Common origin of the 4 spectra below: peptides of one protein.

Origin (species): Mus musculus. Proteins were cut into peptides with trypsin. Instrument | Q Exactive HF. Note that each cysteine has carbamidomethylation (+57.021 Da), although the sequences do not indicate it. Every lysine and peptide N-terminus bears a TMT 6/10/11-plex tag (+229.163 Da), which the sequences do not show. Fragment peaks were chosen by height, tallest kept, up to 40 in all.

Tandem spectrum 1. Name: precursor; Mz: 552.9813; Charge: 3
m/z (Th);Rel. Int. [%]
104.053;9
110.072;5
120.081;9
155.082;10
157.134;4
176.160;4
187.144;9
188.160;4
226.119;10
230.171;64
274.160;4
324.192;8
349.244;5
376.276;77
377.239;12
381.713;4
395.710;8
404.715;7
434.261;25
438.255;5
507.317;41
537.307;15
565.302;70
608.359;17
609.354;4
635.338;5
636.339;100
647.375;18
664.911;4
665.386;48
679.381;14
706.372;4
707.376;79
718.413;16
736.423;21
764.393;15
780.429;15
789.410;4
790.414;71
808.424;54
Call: FGMAATLAGTMK
Assignment confidence: high, 99%
Fragment assignments: M immonium (104.05); F immonium (120.08); intact tag (230.17); y4-H2O++ (324.19); a1+ (349.24); y1+ (376.28); b1+ (377.24); b2+ (434.26); y2+ (507.32); a3+ (537.31); b3+ (565.30); y3+ (608.36); b4+ (636.34); y4-H2O+ (647.38); y4+ (665.39); a5+ (679.38); b5+ (707.38); y5-H2O+ (718.41); y5+ (736.42); a6+ (780.43); b6-H2O+ (790.41); b6+ (808.42)

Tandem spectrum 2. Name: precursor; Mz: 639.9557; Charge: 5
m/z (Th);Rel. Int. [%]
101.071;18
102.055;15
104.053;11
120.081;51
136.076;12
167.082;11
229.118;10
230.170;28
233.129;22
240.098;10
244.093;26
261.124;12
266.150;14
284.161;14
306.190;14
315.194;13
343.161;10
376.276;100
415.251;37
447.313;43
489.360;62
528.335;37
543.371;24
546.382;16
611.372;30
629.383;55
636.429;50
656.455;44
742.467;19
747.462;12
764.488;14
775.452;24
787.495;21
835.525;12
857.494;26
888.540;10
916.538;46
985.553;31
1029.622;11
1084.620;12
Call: GQLTIDQVFPYPSVLSEEQAQFLK
Assignment confidence: high, 99%
Fragment assignments: Q immonium (101.07); E immonium (102.06); F immonium (120.08); Y immonium (136.08); internal ID (229.12); intact tag (230.17); internal PY-CO (233.13); internal DQ (244.09); internal PY (261.12); internal PSV-H2O (266.15); internal PSV (284.16); internal DQV (343.16); y1+ (376.28); b2+ (415.25); y2+ (489.36); b3+ (528.34); b4-H2O+ (611.37); b4+ (629.38); y3+ (636.43); b5+ (742.47); y4-NH3+ (747.46); y4+ (764.49); y5+ (835.53); b6+ (857.49); b7+ (985.55); b8+ (1084.62)

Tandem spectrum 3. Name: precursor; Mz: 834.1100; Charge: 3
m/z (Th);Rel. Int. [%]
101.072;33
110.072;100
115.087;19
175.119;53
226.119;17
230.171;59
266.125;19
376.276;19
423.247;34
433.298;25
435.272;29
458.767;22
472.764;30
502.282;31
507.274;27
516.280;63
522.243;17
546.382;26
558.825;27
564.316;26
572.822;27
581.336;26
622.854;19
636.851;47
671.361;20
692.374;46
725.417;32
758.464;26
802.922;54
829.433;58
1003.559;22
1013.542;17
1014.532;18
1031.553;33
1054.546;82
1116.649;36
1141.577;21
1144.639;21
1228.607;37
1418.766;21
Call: IRENMASLQSSPQHQELFR
Assignment confidence: fairly high, 90%
Fragment assignments: Q immonium (101.07); H immonium (110.07); y1+ (175.12); internal PQ (226.12); intact tag (230.17); internal QH (266.13); y3+ (435.27); b6++ (472.76); b7-H2O++ (507.27); b7++ (516.28); y4+ (564.32); b8++ (572.82); b9++ (636.85); b10-H2O++ (671.36); y5+ (692.37); b4-NH3+ (725.42); y6+ (829.43); a7+ (1003.56); b7-H2O+ (1013.54); b7-NH3+ (1014.53); b7+ (1031.55); y8+ (1054.55); a8+ (1116.65); y9+ (1141.58); b8+ (1144.64); y10+ (1228.61)

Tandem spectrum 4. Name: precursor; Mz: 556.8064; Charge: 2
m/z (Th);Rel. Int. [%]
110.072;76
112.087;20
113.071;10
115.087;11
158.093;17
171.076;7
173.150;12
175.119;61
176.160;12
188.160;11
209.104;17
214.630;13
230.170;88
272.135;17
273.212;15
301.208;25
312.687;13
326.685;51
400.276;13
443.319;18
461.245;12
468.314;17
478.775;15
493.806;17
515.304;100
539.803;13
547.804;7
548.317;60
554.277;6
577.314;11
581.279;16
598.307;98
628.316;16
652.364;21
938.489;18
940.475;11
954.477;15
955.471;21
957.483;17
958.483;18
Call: AVDHATNR
Assignment confidence: high, 99%
Fragment assignments: H immonium (110.07); R-NH3 immonium (112.09); y1-NH3+ (158.09); y1+ (175.12); internal HA (209.10); intact tag (230.17); y2-NH3+ (272.14); a1+ (273.21); b1+ (301.21); b4++ (326.69); b2+ (400.28); y4+ (461.25); b3+ (515.30); parent-H2O++ (547.80); y5-NH3+ (581.28); y5+ (598.31); b4+ (652.36); b7+ (938.49)

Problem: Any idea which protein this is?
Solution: Very long-chain specific acyl-CoA dehydrogenase, mitochondrial (Acadvl, P50544).

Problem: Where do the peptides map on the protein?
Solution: GQLTIDQVFPYPSVLSEEQAQFLK (81-104), FGMAATLAGTMK (343-354), AVDHATNR (360-367), IRENMASLQSSPQHQELFR (615-633).

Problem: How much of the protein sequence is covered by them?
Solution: 63 of 656 residues, which is 10%.